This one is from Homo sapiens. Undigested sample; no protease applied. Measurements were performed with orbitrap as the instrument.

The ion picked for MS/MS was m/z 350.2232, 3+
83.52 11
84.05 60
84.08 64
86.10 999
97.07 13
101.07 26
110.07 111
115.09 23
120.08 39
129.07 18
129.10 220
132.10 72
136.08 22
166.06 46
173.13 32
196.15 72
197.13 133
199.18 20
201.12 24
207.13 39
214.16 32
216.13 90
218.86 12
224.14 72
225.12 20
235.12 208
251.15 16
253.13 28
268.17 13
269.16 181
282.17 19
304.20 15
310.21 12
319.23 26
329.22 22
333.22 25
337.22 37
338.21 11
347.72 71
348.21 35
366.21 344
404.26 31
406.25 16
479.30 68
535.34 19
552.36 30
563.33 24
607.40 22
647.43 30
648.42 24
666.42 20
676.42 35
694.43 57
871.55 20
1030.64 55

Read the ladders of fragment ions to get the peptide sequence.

In neutral form, the 3+ precursor at m/z 350.2232 has a mass of 1047.648 Da.

y series (read from the C-terminus; start 19.018, water plus a proton):
y1 132.10: +113.08 = L/I
y2 269.16: +137.06 = H
y3 366.21: +97.05 = P
y4 479.30: +113.09 = L/I
y5 607.40: +128.10 = K
y6 694.43: +87.03 = S
Remaining mass between the last y ion and MH+: 354.23 = a gap (residues unknown)

What the steps support is <gap 354.23>SKLPHL; they leave the rest open. L = Leu or Ile.

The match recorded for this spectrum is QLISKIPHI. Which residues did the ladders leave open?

354.23 Da is QLI, whose residues add up to 354.227.
The whole peptide comes to 1047.644 Da, against 1047.648 measured.

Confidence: near certain
Identified fragments:
* 84.05 = Q-NH3 immonium
* 84.08 = K-NH3 immonium
* 86.10 = L/I immonium
* 101.07 = a(1)
* 110.07 = H immonium
* 132.10 = y(1)
* 173.13 = IS-CO internal
* 201.12 = IS internal
* 207.13 = PH-CO internal
* 214.16 = a(2)
* 216.13 = SK internal
* 224.14 = b(2)-H2O
* 225.12 = b(2)-NH3
* 235.12 = PH internal
* 251.15 = y(2)-H2O
* 269.16 = y(2)
* 304.20 = y(5)^2
* 329.22 = ISK internal
* 333.22 = b(6)-H2O^2
* 337.22 = b(3)-H2O
* 338.21 = b(3)-NH3
* 347.72 = y(6)^2
* 366.21 = y(3)
* 404.26 = y(7)^2
* 479.30 = y(4)
* 552.36 = b(5)-H2O
* 607.40 = y(5)
* 666.42 = b(6)-NH3
* 676.42 = y(6)-H2O
* 694.43 = y(6)